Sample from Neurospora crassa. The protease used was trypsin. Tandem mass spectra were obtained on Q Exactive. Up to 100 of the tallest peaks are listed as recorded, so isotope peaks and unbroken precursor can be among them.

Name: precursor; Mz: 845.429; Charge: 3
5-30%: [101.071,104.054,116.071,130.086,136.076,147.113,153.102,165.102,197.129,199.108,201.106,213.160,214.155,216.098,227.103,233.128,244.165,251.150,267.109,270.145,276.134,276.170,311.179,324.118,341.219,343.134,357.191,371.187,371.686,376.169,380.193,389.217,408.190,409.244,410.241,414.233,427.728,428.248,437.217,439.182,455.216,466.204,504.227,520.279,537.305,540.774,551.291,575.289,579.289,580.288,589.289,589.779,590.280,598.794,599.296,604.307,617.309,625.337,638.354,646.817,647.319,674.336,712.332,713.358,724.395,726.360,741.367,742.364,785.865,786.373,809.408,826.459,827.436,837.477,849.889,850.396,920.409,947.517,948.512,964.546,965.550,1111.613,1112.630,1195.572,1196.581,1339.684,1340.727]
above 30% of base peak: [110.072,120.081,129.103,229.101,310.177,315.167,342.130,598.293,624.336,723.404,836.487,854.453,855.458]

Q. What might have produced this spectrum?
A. KFAQEHLPEDPMFQLVSQVYK (0.99)

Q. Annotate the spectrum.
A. 101.07 immonium Q | 104.05 immonium M | 110.07 immonium H | 120.08 immonium F | 129.10 y1-H2O | 130.09 y1-NH3 | 136.08 immonium Y | 147.11 y1 | 165.10 b3-H2O^2+ | 199.11 int. PE-CO | 201.11 int. PM-CO | 213.16 int. LV | 216.10 int. SQ | 227.10 int. PE | 229.10 int. PM | 251.15 int. HL | 267.11 int. EH | 276.13 int. FQ | 276.17 b2 | 310.18 y2 | 311.18 y2 isotope | 315.17 int. VSQ | 324.12 int. PED-H2O | 341.22 int. QLV | 342.13 int. PED | 343.13 int. PED isotope | 371.19 b6^2+ | 371.69 b6^2+ isotope | 376.17 int. PMF | 380.19 int. EHL | 389.22 int. FQL | 409.24 y3 | 414.23 int. VSQV | 427.73 b7^2+ | 428.25 int. QLVS | 439.18 int. PEDP | 455.22 int. LPED | 466.20 int. AQEH | 504.23 int. PMFQ | 520.28 y4-NH3 | 537.31 y4 | 540.77 b9^2+ | 589.29 b10-H2O^2+ | 589.78 b10-NH3^2+ | 590.28 b10-NH3^2+ isotope | 598.29 b10^2+ | 598.79 b10^2+ isotope | 599.30 b10^2+ 2nd isotope | 604.31 b5 | 617.31 int. PMFQL | 624.34 y5 | 625.34 y5 isotope | 646.82 b11^2+ | 647.32 b11^2+ isotope | 712.33 b12^2+ | 723.40 y6 | 741.37 b6 | 742.36 b6 isotope | 785.87 b13^2+ | 786.37 b13^2+ isotope | 826.46 a7 | 836.49 y7 | 849.89 b14^2+ | 850.40 b14^2+ isotope | 854.45 b7 | 855.46 b7 isotope | 947.52 y8-NH3 | 948.51 y8-NH3 isotope | 964.55 y8 | 965.55 y8 isotope | 1111.61 y9 | 1195.57 b10 | 1196.58 b10 isotope

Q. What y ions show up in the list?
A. y1, y2, y3, y4, y5, y6, y7, y8 and y9.

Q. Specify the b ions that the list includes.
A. b2, b5, b6, b7, b9, b10, b11, b12, b13 and b14.